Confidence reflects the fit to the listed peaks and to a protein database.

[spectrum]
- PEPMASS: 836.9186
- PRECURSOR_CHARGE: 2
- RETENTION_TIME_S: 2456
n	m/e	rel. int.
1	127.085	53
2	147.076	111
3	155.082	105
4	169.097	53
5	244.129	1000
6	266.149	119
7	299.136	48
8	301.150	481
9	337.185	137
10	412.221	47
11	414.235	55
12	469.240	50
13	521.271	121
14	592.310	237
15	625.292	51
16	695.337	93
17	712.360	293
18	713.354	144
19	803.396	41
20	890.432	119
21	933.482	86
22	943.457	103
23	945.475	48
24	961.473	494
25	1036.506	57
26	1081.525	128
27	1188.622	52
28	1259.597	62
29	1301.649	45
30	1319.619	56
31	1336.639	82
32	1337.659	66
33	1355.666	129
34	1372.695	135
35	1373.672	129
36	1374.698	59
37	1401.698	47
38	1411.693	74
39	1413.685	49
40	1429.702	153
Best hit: APPAPSAPNSAPSNLGPQ (0.99)
Modified residues: none
Calculated mass: 1671.8216 Da
Intensity explained: 86%
Cleavages seen: 12 of 17
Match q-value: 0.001
Taxon: Homo sapiens
Neutral mass: 1671.823 Da
Residues whose order the peaks leave open: A1-P2, P5-S6, P8-N9, P12-N14
Peaks accounted for: internal-GP-CO at 127.085, y1+ at 147.076, internal-GP at 155.082, b2+ at 169.097, y2+ at 244.129, b3+ at 266.149, internal-PNS at 299.136, y3+ at 301.150, b4+ at 337.185, internal-PSNL at 412.221, y4+ at 414.235, internal-PSNLG at 469.240, b6+ at 521.271, b7+ at 592.310, y7-NH3+ at 695.337, y7+ at 712.360, b9+ at 803.396, b10+ at 890.432, a11+ at 933.482, b11-H2O+ at 943.457, b11+ at 961.473, y11+ at 1081.525, b14+ at 1259.597, y14-NH3+ at 1319.619, y14+ at 1336.639, b15-NH3+ at 1355.666, b15+ at 1372.695, b16-H2O+ at 1411.693, b16+ at 1429.702

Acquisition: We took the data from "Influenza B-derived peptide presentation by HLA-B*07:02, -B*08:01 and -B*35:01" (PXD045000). Origin (species): Homo sapiens. The sample: strain: C1R.B*07:02; material: B-lymphoblastoid cells; genotype: transfected with HLA-B*07:02; treatment: uninfected; extract: HLA class I peptides immunopurified with W6/32 antibody; fraction: pool 7. No protease was added before measurement. Instrument = Q Exactive.